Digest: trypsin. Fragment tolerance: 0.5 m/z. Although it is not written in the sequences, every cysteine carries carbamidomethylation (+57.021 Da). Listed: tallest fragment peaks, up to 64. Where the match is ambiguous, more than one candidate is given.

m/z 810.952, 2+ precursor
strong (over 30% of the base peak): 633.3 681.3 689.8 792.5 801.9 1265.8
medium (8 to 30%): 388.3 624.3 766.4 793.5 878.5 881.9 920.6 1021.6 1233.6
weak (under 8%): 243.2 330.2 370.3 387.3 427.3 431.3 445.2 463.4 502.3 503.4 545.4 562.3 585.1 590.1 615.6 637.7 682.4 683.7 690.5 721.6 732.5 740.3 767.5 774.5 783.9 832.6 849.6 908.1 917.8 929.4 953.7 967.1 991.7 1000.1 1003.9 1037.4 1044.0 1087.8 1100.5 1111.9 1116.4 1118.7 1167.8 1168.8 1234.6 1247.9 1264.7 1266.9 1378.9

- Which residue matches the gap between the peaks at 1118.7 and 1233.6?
  Subtraction gives 114.9, which matches the residue mass of aspartate (D) (115.0).

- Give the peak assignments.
  b(2) 243.2; y(3)-18 370.3; y(3) 388.3; y(4) 503.4; y(11)-18^2 624.3; y(11)^2 633.3; y(12)^2 689.8; y(6) 721.6; parent-18^2 801.9; y(7)-17 832.6; y(7) 849.6; y(8) 920.6; b(9)-18 953.7; y(9) 1021.6; b(10) 1118.7; y(10) 1168.8; b(11) 1233.6; b(11) iso1 1234.6; y(11)-18 1247.9; y(11) 1265.8; y(11) iso1 1266.9; y(12) 1378.9

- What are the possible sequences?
  EILPFTAQAFDPK[+8.0142]K[+8.0142]
Match confidence: very high

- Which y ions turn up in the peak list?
  y3, y4, y6, y7, y8, y9, y10, y11 and y12.

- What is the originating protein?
  Alkyl hydroperoxide reductase C (ahpC, P0A0B5), residues 7 to 20.

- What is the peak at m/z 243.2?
  m/z 243.2 is due to b(2), that is, the first 2 residues (EI), charge 1+.